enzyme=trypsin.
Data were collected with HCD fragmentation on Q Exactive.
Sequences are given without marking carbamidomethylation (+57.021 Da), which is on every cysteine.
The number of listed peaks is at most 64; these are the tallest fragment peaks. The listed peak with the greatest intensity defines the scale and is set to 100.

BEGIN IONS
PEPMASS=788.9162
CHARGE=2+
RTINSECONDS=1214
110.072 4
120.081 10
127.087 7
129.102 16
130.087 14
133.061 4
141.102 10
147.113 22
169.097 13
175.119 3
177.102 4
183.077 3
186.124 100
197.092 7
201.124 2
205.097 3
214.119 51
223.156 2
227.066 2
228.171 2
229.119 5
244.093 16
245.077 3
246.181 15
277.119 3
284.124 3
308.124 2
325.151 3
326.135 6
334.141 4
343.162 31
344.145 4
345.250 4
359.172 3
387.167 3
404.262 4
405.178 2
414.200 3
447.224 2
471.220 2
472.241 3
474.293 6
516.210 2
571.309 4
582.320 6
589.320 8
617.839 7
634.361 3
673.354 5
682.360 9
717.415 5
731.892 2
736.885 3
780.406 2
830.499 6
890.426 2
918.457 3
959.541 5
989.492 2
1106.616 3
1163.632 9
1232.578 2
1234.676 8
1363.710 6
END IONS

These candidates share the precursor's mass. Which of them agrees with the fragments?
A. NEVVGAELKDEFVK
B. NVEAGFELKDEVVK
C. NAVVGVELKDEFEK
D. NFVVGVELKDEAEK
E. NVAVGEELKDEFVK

B. Compare the matched b and y ions: 7 for A, 21 for B, 2 for C, 2 for D and 6 for E.

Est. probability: 0.99
Fragment annotation:
- 120.081: imm F
- 129.102: y1-H2O+
- 130.087: y1-NH3+
- 147.113: y1+
- 177.102: internal-GF-CO
- 186.124: a2+
- 197.092: b2-NH3+
- 201.124: internal-VE-CO
- 205.097: internal-GF
- 214.119: b2+
- 227.066: internal-DE-H2O
- 228.171: y2-H2O+
- 229.119: internal-VE
- 245.077: internal-DE
- 246.181: y2+
- 277.119: internal-FE
- 325.151: b3-H2O+
- 326.135: b3-NH3+
- 334.141: internal-GFE
- 343.162: b3+
- 344.145: internal-DEV
- 345.250: y3+
- 405.178: internal-EAGF
- 414.200: b4+
- 447.224: internal-GFEL
- 471.220: b5+
- 472.241: internal-KDEV
- 474.293: y4+
- 571.309: y5-H2O+
- 582.320: y10++
- 589.320: y5+
- 617.839: y11++
- 673.354: y12-H2O++
- 682.360: y12++
- 717.415: y6+
- 731.892: y13++
- 780.406: precursor-NH3++
- 830.499: y7+
- 959.541: y8+
- 1106.616: y9+
- 1163.632: y10+
- 1232.578: b11+
- 1234.676: y11+
- 1363.710: y12+